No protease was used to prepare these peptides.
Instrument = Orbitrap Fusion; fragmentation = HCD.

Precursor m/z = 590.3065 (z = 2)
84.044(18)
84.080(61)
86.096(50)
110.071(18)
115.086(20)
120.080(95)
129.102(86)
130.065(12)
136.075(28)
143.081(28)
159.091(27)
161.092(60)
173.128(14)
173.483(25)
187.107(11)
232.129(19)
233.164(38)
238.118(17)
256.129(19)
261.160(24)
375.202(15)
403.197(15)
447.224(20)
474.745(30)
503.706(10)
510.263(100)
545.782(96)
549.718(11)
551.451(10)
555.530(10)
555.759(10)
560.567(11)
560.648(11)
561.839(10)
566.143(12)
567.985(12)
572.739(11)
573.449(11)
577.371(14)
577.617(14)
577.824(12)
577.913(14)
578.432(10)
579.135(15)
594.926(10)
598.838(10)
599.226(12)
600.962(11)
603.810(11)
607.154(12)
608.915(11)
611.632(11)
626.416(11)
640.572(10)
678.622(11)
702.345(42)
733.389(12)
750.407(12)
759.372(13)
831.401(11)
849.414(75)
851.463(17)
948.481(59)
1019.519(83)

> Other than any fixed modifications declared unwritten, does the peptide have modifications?
No, nothing to report.

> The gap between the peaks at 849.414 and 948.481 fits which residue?
The two peaks differ by 99.067; this matches valine (V), residue mass 99.068.

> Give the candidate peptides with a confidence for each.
{"FLADPSAFVAAA": "99%"}

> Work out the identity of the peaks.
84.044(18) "?"
84.080(61) "?"
86.096(50) "imm L/I"
110.071(18) "?"
115.086(20) "?"
120.080(95) "imm F"
129.102(86) "?"
130.065(12) "?"
136.075(28) "?"
143.081(28) "y2-18"
159.091(27) "?"
161.092(60) "y2"
173.128(14) "?"
173.483(25) "?"
187.107(11) "?"
232.129(19) "y3"
233.164(38) "a2"
238.118(17) "int(PSA-18)"
256.129(19) "int(PSA)"
261.160(24) "b2"
375.202(15) "?"
403.197(15) "int(PSAF)"
447.224(20) "b4"
474.745(30) "?"
503.706(10) "?"
510.263(100) "?"
545.782(96) "?"
549.718(11) "?"
551.451(10) "?"
555.530(10) "?"
555.759(10) "?"
560.567(11) "?"
560.648(11) "?"
561.839(10) "?"
566.143(12) "?"
567.985(12) "?"
572.739(11) "?"
573.449(11) "?"
577.371(14) "?"
577.617(14) "?"
577.824(12) "?"
577.913(14) "?"
578.432(10) "?"
579.135(15) "?"
594.926(10) "?"
598.838(10) "?"
599.226(12) "?"
600.962(11) "?"
603.810(11) "?"
607.154(12) "?"
608.915(11) "?"
611.632(11) "?"
626.416(11) "?"
640.572(10) "?"
678.622(11) "?"
702.345(42) "b7"
733.389(12) "y8"
750.407(12) "?"
759.372(13) "?"
831.401(11) "b8-18"
849.414(75) "b8"
851.463(17) "?"
948.481(59) "b9"
1019.519(83) "b10"

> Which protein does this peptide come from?
Putative ribosomal protein uL10-like (RPLP0P6, Q8NHW5), residues 268 to 279 (not unique: other genes encoding it, 1).